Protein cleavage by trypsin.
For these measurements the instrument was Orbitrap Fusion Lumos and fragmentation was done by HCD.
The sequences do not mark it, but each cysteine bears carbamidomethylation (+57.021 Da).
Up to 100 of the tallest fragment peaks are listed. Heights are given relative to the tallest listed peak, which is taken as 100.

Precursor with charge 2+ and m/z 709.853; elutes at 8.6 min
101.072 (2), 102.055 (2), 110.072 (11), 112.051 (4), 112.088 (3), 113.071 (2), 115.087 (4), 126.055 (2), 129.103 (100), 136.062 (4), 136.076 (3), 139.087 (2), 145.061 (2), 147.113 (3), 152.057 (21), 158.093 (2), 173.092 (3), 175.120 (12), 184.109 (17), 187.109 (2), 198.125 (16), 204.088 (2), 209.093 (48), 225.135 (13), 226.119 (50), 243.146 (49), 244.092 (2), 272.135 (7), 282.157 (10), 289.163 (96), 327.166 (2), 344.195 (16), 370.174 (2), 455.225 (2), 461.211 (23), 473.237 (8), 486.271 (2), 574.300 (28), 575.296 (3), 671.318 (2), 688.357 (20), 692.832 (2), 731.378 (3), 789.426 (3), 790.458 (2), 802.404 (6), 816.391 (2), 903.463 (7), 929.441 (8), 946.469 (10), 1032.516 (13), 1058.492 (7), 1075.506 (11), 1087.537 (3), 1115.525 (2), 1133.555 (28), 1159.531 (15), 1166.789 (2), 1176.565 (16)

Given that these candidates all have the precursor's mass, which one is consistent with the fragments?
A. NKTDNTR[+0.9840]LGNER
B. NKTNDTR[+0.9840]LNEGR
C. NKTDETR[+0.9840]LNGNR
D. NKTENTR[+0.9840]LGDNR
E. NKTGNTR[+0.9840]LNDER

Answer D: NKTENTR[+0.9840]LGDNR. The b and y ions that match come to 6 for A, 5 for B, 6 for C, 11 for D and 6 for E.

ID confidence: fairly high
Assignments: 289.163: y2, 226.119: b2-NH3, 243.146: b2, 574.300: y5, 461.211: y4, 1176.565: y10, 344.195: b3, 1159.531: y10-NH3, 225.135: b2-H2O, 175.120: y1, 1075.506: y9, 946.469: y8, 473.237: b4, 929.441: y8-NH3, 1058.492: y9-NH3, 272.135: y2-NH3, 112.088: R-NH3 immonium, 731.378: y6, 455.225: b4-H2O, 158.093: y1-NH3, 102.055: E immonium, 486.271: int NTR[+0.9840]L, 327.166: b3-NH3, 244.092: int EN